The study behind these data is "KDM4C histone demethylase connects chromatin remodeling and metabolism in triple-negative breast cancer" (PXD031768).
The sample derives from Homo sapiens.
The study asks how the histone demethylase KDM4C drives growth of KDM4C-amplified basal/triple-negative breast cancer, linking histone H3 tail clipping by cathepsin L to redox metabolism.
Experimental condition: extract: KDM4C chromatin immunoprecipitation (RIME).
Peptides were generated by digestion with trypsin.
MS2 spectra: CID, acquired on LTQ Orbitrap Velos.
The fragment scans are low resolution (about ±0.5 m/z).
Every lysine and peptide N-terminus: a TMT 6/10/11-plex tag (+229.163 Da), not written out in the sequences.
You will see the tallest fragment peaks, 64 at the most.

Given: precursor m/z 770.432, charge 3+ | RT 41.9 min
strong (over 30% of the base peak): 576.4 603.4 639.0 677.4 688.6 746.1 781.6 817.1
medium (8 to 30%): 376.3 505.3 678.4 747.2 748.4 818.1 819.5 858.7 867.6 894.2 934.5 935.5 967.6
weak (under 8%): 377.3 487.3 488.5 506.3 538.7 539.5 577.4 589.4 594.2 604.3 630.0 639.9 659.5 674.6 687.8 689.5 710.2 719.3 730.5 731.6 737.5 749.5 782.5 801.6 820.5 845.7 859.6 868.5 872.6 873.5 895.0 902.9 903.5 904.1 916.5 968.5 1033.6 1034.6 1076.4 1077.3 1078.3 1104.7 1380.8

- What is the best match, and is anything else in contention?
  1) KGETTTEAVDAATAEK | almost certain, 99%

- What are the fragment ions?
  376.3 y1
505.3 y2
576.4 y3
677.4 y4
748.4 y5
819.5 y6
934.5 y7
1033.6 y8
1104.7 y9
603.4 b7²⁺
639.0 b8²⁺
688.6 b9²⁺
746.1 b10²⁺
781.6 b11²⁺
817.1 b12²⁺
867.6 b13²⁺
967.6 b15²⁺
487.3 y2-H2O
730.5 y5-H2O
801.6 y6-H2O
916.5 y7-H2O
858.7 b13-H2O²⁺
894.2 b14-H2O²⁺
377.3 y1+i
506.3 y2+i
577.4 y3+i
678.4 y4+i
731.6 y5-H2O+i
749.5 y5+i
820.5 y6+i
935.5 y7+i
1034.6 y8+i

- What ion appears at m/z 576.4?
  The peak at m/z 576.4 comes from y3, that is, the last 3 residues (AEK), charge 1+.